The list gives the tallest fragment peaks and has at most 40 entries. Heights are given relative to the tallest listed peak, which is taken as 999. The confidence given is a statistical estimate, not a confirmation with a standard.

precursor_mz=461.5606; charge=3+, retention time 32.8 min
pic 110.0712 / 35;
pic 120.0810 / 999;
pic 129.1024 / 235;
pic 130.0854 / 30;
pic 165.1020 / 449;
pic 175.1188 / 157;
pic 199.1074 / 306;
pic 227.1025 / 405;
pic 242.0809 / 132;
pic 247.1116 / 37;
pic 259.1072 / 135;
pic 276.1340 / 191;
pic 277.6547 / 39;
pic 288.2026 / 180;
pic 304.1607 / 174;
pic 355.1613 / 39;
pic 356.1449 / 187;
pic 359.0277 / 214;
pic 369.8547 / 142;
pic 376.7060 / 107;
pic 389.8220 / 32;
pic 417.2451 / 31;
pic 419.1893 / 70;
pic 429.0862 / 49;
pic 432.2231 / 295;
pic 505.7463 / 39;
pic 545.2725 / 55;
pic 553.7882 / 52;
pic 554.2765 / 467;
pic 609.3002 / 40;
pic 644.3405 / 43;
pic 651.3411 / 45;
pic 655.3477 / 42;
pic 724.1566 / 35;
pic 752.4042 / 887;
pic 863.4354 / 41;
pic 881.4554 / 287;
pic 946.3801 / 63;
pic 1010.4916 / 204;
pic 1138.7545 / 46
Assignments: 120.08 immonium F, 752.40 y6, 554.28 y9++, 227.10 internal PE, 199.11 internal PT, 432.22 y7-H2O++, 881.46 y7, 1010.49 y8, 276.13 b2, 356.14 internal PEQ(+0.98), 288.20 y2, 175.12 y1, 369.85 y9+++, 259.11 b2-NH3, 376.71 y6++, 545.27 y9-H2O++, 655.35 y5, 863.44 y7-H2O, 609.30 y10-H2O++, 355.16 internal QPE, 277.65 y4++, 505.75 y8++, 110.07 immonium H, 417.25 y3
Potential peptides:
1) FQPEQ(+0.98)PTHEIR 99%
PTMs: deamidation on Q5 | Theoretical neutral mass: 1381.6626 Da | Matched intensity: 76% | Protein match: Testis-specific serine/threonine-protein kinase 4 (TSSK4, Q6SA08) | Position in protein: 296-306 | Organism: Homo sapiens | Observed mass: 1381.660 Da | Order taken from the database: F1-Q2

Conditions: Sample origin: Homo sapiens. The digest was prepared with trypsin. The fragments were produced by HCD.